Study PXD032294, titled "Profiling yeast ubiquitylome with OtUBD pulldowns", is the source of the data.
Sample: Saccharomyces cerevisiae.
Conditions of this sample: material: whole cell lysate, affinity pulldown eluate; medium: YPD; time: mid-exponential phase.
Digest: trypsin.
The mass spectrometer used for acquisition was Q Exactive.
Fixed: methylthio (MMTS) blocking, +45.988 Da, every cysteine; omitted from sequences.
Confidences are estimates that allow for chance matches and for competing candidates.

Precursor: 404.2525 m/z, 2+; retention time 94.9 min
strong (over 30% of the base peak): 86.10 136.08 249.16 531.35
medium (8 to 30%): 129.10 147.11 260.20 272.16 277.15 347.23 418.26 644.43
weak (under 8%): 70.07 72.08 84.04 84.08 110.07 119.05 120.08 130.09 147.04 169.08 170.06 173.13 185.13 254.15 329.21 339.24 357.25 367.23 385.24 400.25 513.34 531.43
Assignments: y1 +K 147.11; y2 +L 260.20; y3 +S 347.23; y4 +A 418.26; y5 +L 531.35; y6 +L 644.43; b2 +YL 277.15; y1-18 129.10; y1-17 130.09; y3-18 329.21; y4-18 400.25; y5-18 513.34; a2 249.16; LA internal 185.13; LAS-18 internal 254.15; LAS internal 272.16; LLAS internal 385.24; immonium K-17 84.08; immonium L/I 86.10; immonium Y 136.08
Leading candidate: YLLASLK, probability 99%
Modified residues: none; Elemental formula: C39H66N8O10; Explained intensity: 91%; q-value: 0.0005; Protein match: 26S proteasome regulatory subunit RPN9 (RPN9, Q04062); Position in protein: 81-87; Measured neutral mass: 806.490 Da; Order not shown by the fragments: none